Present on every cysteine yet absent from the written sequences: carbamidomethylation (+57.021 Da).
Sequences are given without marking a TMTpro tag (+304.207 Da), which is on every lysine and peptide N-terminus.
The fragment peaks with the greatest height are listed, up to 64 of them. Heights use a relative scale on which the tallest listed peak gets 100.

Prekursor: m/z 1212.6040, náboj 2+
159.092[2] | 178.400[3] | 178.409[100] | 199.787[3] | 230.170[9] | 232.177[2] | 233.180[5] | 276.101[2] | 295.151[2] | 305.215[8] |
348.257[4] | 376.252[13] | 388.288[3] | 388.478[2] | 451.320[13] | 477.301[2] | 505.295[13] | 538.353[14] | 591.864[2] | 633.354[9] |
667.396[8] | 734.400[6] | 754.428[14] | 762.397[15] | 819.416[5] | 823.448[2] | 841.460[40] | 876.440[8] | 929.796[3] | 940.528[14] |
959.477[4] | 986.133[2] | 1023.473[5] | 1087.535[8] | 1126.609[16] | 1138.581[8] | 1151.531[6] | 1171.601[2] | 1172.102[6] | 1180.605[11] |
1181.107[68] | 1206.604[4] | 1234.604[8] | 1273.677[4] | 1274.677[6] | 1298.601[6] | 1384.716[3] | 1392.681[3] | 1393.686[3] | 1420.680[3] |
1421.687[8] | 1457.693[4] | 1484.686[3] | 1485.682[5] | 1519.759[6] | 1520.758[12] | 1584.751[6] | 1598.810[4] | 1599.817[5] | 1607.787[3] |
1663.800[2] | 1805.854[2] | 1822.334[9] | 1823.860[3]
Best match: AEQEGGM[+15.9949]QFWVSSESK [secure]
Mods: oxidation on M7
Elemental formula: C93[13C]14H164N22[15N]4O35S
Calculated monoisotopic mass: 2423.1924 Da
Mass error: +0.4 ppm
Protein: CD109 antigen (CD109, Q6YHK3)
Taxon: Homo sapiens
Assignments: y1+ = 451.320; y2+ = 538.353; y3+ = 667.396; y4+ = 754.428; y5+ = 841.460; y6+ = 940.528; y7+ = 1126.609; y8+ = 1273.677; b1+ = 376.252; b2+ = 505.295; b3+ = 633.354; b4+ = 762.397; b5+ = 819.416; b6+ = 876.440; b7+ = 1023.473; b8+ = 1151.531; b9+ = 1298.601; b10+ = 1484.686; y5-H2O+ = 823.448; y9-NH3+ = 1384.716; y12-CH4SO+ = 1598.810; b7-CH4SO+ = 959.477; b8-CH4SO+ = 1087.535; b9-CH4SO+ = 1234.604; b10-CH4SO+ = 1420.680; b11-CH4SO+ = 1519.759; a1+ = 348.257; a2+ = 477.301; a4+ = 734.400; prec-CH4SO++ = 1180.605; Imm-W = 159.092; tag ion = 305.215; y8+ 13C = 1274.677; y12-CH4SO+ 13C = 1599.817

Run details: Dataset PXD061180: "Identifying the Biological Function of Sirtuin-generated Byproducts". In terms of species, the sample is from Homo sapiens. Experimental condition: strain: HCT116; material: cell lysate; extract: soluble fraction after 48-58 °C heat gradient; multiplexed treatments: water control, O-acetyl-ADP-ribose, ADP-ribose, nicotinamide, NAD, AMP (1 mM each). Protein digestion was performed with trypsin. MS instrument: Orbitrap Fusion Lumos | fragmentation: HCD.